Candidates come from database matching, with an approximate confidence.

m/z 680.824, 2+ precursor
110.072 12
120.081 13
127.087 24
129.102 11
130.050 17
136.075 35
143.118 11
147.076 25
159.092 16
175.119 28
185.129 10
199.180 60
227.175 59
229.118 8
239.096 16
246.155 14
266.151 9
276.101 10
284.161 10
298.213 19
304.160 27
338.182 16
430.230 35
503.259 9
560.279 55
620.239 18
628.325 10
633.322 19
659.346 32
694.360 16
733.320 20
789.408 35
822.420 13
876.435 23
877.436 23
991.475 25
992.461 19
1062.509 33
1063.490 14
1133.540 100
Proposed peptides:
1. M(ox)QASGEIPTPSVQ	strong, 90%
Modified residues: oxidation on M1 | Elemental formula: C56H93N15O22S | Calculated monoisotopic mass: 1359.6340 Da | Intensity explained: 15% | Cleavages seen: 5 of 12 | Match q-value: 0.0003 | Protein: Protein-export protein SecB (secB, Q9HU56) | Measured neutral mass: 1359.633 Da
Annotated peaks: y1+ (147.076), y4+ (430.230), y6+ (628.325), b2+ (276.101), b6+ (620.239), b7+ (733.320), y1-NH3+ (130.050), y2-NH3+ (229.118)

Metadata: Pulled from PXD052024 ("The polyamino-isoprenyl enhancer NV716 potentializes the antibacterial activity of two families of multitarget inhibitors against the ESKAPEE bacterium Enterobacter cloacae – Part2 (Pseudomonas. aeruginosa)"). Sample origin: Pseudomonas aeruginosa BWHPSA046. Target proteins of the cyclophostin/cyclipostin analog inhibitor probe CyC32yne were captured from a total lysate of Pseudomonas aeruginosa PAO1 by click-chemistry activity-based protein profiling. Probe-treated lysate was compared with a DMSO control lysate by label-free proteomics. Cleaved with trypsin. The data come from Q Exactive Plus. The peak lists were processed by MaxQuant, which moves fragments of known charge to their 1+ m/z.